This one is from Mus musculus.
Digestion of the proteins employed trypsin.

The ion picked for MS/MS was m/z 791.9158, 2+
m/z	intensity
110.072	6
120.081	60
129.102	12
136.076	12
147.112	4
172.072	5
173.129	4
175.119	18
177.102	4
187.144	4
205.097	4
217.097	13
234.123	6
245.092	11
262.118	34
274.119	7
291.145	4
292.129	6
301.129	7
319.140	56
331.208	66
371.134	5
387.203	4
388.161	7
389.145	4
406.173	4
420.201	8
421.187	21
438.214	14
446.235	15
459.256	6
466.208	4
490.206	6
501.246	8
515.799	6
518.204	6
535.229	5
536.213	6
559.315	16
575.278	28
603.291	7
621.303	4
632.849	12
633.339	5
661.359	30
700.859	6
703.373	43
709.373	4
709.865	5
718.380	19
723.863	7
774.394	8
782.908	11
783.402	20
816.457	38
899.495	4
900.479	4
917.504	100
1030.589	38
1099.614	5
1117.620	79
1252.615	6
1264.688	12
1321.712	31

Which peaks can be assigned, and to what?
y1 +R at 175.119, y3 +GV at 331.208, y4 +D at 446.235, y5 +E at 575.278, y6 +K at 703.373, y7 +L at 816.457, y8 +T at 917.504, y8++ at 459.256, y9 +I at 1030.589, y9++ at 515.799, y10 +S at 1117.620, y10++ at 559.315, y11 +F at 1264.688, y11++ at 632.849, y12 +G at 1321.712, y12++ at 661.359, y13++ +N at 718.380, b2 +FN at 262.118, b3 +G at 319.140, b4 +F at 466.208, b11 at 1252.615, y8-H2O at 899.495, y8-NH3 at 900.479, y10-H2O at 1099.614, y13-H2O++ at 709.373, y13-NH3++ at 709.865, b2-NH3 at 245.092, b3-H2O at 301.129, b5-H2O at 535.229, b5-NH3 at 536.213, a2 at 234.123, a3 at 291.145, a4 at 438.214, parent-H2O++ at 782.908, parent-NH3++ at 783.402, internal NG at 172.072, internal GF-CO at 177.102, internal GF at 205.097, internal GFS-H2O at 274.119, internal GFS at 292.129, internal NGFS at 406.173, F immonium at 120.081

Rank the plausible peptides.
FNGFSITLKEDGVR [0.99]

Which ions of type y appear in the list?
y1, y3, y4, y5, y6, y7, y8, y9, y10, y11, y12 and y13.

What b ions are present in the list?
b2, b3, b4 and b11.

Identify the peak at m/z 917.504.
The peak at m/z 917.504 is assigned to y8, which represents the last 8 residues (TLKEDGVR), charge 1+.

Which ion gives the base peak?
m/z 917.504 corresponds to y8, i.e. the last 8 residues (TLKEDGVR), charge 1+.